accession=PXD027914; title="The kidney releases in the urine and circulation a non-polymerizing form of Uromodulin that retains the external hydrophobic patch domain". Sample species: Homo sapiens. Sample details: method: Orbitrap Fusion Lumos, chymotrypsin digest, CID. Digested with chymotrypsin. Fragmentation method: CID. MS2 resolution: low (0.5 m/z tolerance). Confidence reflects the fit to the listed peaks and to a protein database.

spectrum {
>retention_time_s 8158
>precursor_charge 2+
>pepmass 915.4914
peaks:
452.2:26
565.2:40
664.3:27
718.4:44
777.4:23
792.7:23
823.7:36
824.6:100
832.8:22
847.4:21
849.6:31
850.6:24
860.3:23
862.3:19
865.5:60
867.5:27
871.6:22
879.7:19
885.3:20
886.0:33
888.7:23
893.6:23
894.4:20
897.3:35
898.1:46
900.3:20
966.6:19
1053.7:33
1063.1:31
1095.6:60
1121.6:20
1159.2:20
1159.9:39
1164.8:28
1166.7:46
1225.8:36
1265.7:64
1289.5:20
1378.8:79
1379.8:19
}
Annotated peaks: [(452.2, "y5+"), (565.2, "y6+"), (664.3, "y7+"), (718.4, "b14++"), (777.4, "y8+"), (849.6, "b8-H2O+"), (867.5, "b8+"), (1053.7, "b10+"), (1166.7, "b11+"), (1265.7, "b12+"), (1378.8, "b13+"), (1379.8, "b13+ isotope")]
Top hit: GILERLNAGEIVIGDGGF
Confidence in the match: fairly confident, 90%
Other possibilities: -
Modifications: none
Molecular formula: C81H132N22O26
Mass error: -0.0 ppm
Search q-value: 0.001
Source protein: Betaine--homocysteine S-methyltransferase 1 (BHMT, Q93088)